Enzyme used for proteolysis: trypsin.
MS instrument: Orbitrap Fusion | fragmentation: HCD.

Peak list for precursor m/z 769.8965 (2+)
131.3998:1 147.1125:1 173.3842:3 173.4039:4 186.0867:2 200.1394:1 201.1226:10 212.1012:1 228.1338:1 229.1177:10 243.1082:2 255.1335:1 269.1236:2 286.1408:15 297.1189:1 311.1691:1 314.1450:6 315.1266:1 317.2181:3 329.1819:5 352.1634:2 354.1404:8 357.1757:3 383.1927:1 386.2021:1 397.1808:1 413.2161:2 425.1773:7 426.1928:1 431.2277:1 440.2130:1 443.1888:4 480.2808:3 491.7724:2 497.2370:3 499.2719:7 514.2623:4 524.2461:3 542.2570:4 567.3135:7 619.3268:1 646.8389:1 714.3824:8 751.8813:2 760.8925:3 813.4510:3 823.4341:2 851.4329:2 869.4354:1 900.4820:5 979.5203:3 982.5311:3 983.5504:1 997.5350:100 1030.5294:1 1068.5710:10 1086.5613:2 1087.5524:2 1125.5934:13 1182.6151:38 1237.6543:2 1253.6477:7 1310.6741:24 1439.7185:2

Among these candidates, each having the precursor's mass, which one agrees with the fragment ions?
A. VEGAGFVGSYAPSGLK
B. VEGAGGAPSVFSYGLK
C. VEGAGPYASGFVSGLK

Choose B, VEGAGGAPSVFSYGLK. b and y ions that find a matching peak: 10 for A, 19 for B and 10 for C.

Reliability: firm, 99%
Peak annotations:
997.5350 → y9
1182.6151 → y12
1310.6741 → y14
286.1408 → b3
1125.5934 → y11
1068.5710 → y10
201.1226 → a2
229.1177 → b2
714.3824 → y6
499.2719 → y9²⁺
567.3135 → y5
1253.6477 → y13
900.4820 → y8
329.1819 → a4
514.2623 → a7
542.2570 → b7
480.2808 → y4
760.8925 → precursor-H2O²⁺
357.1757 → b4
813.4510 → y7
524.2461 → b7-H2O
979.5203 → y9-H2O
497.2370 → internal-VFSY
317.2181 → y3
1439.7185 → y15
186.0867 → internal-GAG
243.1082 → internal-GAGG
147.1125 → y1
431.2277 → internal-PSVF
646.8389 → y14-H2O²⁺